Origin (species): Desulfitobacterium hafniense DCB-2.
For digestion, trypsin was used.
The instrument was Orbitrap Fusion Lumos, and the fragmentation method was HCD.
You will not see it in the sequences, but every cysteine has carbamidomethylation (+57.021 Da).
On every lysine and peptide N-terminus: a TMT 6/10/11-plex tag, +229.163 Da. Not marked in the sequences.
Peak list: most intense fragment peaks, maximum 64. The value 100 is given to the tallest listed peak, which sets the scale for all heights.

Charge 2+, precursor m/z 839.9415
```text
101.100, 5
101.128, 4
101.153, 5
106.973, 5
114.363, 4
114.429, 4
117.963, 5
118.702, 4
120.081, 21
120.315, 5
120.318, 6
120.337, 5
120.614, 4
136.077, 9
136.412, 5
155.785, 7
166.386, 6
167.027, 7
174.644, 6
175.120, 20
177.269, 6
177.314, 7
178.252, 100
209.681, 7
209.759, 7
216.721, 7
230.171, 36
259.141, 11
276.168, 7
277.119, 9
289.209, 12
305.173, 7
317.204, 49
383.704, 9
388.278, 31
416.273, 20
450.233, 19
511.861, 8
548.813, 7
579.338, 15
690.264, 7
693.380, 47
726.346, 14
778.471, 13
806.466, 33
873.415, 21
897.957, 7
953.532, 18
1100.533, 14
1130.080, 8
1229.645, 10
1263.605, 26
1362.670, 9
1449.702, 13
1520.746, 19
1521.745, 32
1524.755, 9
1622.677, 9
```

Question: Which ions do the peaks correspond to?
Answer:
m/z 175.120: y_1 +R
m/z 276.168: y_2 +T
m/z 450.233: y_4 +SS
m/z 726.346: y_6 +FE
m/z 873.415: y_7 +F
m/z 1100.533: y_9 +NL
m/z 1263.605: y_10 +Y
m/z 1362.670: y_11 +V
m/z 317.204: b_1 +S
m/z 416.273: b_2 +V
m/z 579.338: b_3 +Y
m/z 693.380: b_4 +N
m/z 806.466: b_5 +L
m/z 953.532: b_6 +F
m/z 1229.645: b_8 +FE
m/z 259.141: y_2-NH3
m/z 289.209: a_1
m/z 388.278: a_2
m/z 778.471: a_5
m/z 277.119: int FE
m/z 120.081: Imm-F
m/z 136.077: Imm-Y
m/z 230.171: whole tag

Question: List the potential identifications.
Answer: SVYNLFFESSTR
Conf.: 0.99

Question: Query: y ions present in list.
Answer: y1, y2, y4, y6, y7, y9, y10 and y11.

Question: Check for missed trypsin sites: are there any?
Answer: None.

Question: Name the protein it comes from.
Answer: Aspartate carbamoyltransferase catalytic subunit (pyrB, B8FT13), residues 47 to 58.